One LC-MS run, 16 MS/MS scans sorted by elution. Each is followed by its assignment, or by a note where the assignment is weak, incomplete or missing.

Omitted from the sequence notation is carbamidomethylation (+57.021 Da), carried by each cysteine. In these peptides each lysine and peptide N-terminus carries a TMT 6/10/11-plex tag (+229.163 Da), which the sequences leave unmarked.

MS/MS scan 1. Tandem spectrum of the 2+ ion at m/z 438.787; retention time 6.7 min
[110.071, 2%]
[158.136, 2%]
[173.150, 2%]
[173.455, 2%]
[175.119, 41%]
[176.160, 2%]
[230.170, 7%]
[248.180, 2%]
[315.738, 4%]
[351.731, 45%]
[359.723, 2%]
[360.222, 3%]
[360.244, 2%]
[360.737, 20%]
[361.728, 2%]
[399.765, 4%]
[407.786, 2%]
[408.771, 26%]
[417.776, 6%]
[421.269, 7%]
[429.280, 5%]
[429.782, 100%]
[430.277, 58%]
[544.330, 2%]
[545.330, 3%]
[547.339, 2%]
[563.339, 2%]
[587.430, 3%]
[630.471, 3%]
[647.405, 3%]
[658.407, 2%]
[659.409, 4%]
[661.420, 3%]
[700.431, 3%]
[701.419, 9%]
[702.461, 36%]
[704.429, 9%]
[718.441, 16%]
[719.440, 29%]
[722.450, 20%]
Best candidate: not identified

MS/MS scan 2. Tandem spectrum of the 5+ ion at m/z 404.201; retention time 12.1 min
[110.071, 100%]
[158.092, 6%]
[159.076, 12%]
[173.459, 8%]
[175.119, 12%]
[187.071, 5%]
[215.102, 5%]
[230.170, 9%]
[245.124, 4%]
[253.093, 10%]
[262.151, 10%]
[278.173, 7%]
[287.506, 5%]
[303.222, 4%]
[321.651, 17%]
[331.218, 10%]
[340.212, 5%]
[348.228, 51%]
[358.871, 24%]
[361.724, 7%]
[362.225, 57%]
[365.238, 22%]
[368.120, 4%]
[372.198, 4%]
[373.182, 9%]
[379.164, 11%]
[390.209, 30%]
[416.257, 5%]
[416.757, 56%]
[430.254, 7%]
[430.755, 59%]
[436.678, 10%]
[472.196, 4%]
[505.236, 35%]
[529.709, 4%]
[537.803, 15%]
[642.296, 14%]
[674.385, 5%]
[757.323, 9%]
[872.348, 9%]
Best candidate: no reliable match

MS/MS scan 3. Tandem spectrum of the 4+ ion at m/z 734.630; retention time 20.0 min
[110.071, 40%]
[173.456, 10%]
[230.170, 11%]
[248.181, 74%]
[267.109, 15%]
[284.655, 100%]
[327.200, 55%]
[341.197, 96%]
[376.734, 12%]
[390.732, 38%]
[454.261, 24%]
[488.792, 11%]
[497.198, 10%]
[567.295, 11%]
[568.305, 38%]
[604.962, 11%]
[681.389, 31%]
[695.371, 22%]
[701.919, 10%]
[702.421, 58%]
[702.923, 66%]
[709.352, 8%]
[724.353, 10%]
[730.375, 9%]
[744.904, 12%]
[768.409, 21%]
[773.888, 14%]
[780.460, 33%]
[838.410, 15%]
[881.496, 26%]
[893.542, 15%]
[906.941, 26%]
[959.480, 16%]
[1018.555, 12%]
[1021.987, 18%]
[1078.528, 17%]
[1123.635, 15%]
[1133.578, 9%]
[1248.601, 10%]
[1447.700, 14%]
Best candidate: unknown

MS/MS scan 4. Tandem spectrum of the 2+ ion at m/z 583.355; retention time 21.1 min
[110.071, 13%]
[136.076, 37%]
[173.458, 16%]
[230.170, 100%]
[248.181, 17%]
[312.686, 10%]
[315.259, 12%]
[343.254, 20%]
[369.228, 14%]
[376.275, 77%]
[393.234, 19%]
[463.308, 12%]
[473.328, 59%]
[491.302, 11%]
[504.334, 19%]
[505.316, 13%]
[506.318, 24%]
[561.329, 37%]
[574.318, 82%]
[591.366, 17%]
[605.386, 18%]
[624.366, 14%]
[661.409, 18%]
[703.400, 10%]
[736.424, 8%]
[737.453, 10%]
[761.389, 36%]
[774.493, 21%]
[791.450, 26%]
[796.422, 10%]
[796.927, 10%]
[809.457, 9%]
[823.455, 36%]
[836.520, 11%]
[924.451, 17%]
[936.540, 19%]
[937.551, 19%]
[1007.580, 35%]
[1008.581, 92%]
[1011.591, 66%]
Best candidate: no peptide assigned

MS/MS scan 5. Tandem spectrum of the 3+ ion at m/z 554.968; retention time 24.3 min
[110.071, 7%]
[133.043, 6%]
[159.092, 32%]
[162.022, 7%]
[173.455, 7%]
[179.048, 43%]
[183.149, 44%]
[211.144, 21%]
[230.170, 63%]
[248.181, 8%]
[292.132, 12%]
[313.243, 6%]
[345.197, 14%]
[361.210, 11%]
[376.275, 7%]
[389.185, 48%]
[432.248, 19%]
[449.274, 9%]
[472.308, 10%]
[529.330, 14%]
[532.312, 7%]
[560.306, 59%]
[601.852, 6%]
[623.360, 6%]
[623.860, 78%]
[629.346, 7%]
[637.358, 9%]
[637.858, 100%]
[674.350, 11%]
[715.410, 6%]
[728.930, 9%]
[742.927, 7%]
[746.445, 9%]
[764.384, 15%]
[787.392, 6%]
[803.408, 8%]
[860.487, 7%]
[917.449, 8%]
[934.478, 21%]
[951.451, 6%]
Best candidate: unknown

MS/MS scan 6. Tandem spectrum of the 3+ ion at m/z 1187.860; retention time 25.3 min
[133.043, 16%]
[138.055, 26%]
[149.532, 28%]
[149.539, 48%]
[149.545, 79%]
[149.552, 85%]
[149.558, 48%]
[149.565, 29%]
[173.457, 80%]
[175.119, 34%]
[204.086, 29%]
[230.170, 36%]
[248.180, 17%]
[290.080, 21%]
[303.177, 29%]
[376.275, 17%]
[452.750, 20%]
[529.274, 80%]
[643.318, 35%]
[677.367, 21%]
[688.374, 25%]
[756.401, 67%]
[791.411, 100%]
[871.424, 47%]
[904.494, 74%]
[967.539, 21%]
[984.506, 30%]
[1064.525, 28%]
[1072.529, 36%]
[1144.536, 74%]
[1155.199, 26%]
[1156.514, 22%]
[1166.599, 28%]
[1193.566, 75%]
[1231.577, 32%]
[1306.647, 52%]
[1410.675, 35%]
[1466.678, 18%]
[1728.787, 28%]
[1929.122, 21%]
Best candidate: no reliable match

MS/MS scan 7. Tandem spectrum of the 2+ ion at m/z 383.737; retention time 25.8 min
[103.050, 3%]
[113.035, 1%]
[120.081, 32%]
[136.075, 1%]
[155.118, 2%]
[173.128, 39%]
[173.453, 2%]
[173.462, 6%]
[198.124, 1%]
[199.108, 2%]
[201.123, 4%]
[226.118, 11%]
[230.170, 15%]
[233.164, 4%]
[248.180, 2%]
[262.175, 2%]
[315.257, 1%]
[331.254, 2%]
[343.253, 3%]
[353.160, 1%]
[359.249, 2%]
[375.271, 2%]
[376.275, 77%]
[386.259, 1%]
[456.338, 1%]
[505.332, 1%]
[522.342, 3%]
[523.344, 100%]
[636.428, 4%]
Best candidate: not identified

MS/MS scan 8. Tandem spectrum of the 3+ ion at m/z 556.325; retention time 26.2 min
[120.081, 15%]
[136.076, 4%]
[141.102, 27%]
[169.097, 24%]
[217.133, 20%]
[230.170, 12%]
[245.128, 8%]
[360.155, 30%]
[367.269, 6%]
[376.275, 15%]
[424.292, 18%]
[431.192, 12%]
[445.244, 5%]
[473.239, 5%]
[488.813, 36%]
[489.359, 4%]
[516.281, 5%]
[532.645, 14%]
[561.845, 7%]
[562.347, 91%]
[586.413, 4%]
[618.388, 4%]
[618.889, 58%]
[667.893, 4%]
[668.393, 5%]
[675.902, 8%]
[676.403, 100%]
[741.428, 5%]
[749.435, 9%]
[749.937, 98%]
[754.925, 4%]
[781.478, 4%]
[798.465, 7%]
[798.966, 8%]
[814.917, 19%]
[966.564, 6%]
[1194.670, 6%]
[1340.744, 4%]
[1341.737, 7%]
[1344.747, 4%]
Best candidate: unassigned

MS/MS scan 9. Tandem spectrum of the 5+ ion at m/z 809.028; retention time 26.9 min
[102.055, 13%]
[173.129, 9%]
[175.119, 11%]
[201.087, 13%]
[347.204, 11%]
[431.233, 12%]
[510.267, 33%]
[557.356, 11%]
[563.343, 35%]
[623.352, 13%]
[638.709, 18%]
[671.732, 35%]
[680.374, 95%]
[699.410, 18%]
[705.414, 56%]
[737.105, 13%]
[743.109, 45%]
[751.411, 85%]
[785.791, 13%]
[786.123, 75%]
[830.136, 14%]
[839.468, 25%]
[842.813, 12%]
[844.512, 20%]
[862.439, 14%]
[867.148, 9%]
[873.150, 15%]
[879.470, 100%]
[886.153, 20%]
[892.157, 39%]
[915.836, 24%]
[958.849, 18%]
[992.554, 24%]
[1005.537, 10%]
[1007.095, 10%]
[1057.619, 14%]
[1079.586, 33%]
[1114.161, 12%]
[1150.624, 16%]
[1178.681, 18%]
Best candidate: unidentified

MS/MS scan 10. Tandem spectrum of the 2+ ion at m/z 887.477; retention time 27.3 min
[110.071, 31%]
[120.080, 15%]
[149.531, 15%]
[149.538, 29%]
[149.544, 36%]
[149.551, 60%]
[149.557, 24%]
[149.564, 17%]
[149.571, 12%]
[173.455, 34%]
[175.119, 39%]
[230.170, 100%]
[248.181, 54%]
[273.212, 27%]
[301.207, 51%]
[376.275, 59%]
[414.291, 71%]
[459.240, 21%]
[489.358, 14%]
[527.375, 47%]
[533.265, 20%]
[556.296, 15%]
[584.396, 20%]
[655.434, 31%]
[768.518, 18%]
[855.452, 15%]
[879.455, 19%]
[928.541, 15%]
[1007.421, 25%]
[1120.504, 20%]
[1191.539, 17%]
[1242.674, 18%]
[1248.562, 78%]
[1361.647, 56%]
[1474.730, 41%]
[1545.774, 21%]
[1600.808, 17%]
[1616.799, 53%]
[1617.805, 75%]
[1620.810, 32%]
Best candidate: none found

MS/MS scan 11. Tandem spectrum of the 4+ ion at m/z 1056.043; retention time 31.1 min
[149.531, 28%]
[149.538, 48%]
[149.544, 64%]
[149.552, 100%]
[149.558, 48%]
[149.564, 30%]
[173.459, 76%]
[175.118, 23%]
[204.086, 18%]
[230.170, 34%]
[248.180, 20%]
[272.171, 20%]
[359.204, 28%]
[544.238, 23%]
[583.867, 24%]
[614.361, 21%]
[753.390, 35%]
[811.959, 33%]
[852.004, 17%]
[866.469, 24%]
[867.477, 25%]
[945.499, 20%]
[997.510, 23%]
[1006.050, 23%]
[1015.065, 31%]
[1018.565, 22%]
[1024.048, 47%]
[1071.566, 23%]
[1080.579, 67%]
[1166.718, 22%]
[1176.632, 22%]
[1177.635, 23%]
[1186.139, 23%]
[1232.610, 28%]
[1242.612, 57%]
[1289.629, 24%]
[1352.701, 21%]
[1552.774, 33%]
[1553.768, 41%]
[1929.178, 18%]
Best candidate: none found

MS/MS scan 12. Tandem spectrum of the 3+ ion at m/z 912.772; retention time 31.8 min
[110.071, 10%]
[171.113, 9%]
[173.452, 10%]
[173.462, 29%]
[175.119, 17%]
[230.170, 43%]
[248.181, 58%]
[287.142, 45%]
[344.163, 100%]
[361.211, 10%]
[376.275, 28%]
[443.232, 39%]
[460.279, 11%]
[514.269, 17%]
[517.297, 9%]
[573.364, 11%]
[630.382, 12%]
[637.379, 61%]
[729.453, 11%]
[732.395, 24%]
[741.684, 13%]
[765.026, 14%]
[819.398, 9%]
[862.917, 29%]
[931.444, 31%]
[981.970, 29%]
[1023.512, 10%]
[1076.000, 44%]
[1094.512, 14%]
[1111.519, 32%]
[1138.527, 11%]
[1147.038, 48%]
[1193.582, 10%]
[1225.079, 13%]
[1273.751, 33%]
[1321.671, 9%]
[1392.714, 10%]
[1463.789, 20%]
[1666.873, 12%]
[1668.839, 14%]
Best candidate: unassigned

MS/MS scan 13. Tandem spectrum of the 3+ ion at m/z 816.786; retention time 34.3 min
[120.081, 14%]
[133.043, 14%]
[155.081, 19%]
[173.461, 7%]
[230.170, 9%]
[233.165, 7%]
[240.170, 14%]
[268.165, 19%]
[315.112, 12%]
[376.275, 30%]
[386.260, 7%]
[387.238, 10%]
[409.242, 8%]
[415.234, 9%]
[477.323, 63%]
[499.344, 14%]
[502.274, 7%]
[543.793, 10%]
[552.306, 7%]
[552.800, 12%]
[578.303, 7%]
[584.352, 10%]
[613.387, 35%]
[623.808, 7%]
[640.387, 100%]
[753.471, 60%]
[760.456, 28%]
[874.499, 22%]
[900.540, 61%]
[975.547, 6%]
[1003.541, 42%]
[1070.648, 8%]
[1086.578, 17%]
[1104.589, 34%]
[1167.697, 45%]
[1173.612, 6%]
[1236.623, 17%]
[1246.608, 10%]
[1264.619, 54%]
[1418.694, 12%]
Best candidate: no peptide assigned

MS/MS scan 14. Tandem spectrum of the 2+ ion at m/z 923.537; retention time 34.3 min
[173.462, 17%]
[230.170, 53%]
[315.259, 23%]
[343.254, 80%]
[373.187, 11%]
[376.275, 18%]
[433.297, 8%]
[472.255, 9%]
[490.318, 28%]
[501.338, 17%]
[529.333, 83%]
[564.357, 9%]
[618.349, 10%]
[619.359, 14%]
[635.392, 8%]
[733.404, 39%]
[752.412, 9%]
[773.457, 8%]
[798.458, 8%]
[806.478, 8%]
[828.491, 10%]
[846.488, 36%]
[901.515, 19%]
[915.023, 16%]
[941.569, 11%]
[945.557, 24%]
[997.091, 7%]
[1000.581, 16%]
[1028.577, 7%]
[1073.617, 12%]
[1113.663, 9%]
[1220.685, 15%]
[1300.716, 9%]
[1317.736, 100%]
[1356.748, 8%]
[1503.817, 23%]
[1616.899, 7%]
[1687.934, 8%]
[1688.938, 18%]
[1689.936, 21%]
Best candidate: none found

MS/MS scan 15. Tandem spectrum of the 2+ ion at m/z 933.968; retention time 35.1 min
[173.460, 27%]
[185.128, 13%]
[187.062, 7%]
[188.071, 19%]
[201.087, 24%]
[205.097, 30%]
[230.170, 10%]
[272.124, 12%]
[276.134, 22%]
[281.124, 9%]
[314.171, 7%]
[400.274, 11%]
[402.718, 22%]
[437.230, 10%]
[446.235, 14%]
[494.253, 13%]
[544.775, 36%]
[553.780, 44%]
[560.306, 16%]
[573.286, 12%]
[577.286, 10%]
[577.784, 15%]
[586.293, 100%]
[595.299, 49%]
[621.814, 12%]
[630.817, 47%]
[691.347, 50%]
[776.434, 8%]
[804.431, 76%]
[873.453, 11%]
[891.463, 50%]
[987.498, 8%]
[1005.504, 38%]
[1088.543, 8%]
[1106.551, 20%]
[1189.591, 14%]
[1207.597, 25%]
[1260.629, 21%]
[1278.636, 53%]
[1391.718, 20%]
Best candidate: none found

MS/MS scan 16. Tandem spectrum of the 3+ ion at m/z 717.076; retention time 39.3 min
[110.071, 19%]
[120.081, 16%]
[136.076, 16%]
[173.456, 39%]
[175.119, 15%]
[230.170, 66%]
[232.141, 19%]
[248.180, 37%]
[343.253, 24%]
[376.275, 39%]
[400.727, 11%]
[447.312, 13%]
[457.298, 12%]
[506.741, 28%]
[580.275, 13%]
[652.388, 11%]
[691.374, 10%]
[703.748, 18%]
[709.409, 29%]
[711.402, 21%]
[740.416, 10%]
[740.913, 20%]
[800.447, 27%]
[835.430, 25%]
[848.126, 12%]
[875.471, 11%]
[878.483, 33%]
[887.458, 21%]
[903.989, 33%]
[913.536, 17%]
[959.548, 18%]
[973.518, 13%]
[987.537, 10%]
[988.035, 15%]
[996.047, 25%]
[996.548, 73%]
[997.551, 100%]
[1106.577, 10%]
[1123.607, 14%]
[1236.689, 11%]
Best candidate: no confident match

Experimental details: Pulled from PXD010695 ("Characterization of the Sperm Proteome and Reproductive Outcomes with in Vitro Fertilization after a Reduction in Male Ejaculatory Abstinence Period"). The sample analysed here came from Homo sapiens. Sample details: material: sperm from semen; clinical group: normal. Digestion: trypsin. Setup: Orbitrap Fusion, HCD.